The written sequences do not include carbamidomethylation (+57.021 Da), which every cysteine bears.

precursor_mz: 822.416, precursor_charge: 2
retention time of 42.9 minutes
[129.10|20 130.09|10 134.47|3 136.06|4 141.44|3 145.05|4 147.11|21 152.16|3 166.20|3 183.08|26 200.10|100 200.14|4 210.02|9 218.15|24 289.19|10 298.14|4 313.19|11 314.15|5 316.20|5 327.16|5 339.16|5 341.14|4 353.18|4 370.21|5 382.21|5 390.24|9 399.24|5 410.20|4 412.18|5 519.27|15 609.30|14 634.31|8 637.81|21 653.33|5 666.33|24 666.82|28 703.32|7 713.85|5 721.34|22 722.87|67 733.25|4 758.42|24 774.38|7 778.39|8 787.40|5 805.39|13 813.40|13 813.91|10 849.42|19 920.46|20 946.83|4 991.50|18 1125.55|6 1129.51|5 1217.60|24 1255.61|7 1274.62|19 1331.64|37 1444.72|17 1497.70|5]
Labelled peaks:
129.10: y1-H2O
130.09: y1-NH3
147.11: y1
183.08: b2-NH3
200.10: b2
200.14: y2-H2O
218.15: y2
289.19: y3
298.14: internal PEA
313.19: b3
341.14: internal GGPE
353.18: b4-NH3
370.21: b4
390.24: y4
410.20: b5-NH3
519.27: y5
609.30: y12++
634.31: y6
637.81: y13++
653.33: b7
666.33: y14++
666.82: y14++ 13C
703.32: y7-H2O
713.85: b15++
721.34: y7
722.87: y15++
813.40: precursor-H2O++
849.42: y8
920.46: y9
991.50: y10
1125.55: b12
1217.60: y12
1274.62: y13
1331.64: y14
1444.72: y15
1497.70: b16
Proposed peptides:
1) AQLGGPEAAKSDETAAK (prob. 99%)
Elemental formula: C68H114N20O27
Theoretical neutral mass: 1642.8162 Da
Intensity explained: 81%

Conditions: Species in the dataset: Homo sapiens and Mus musculus. The peptides result from digestion with trypsin. Mass spectrometer: Q Exactive.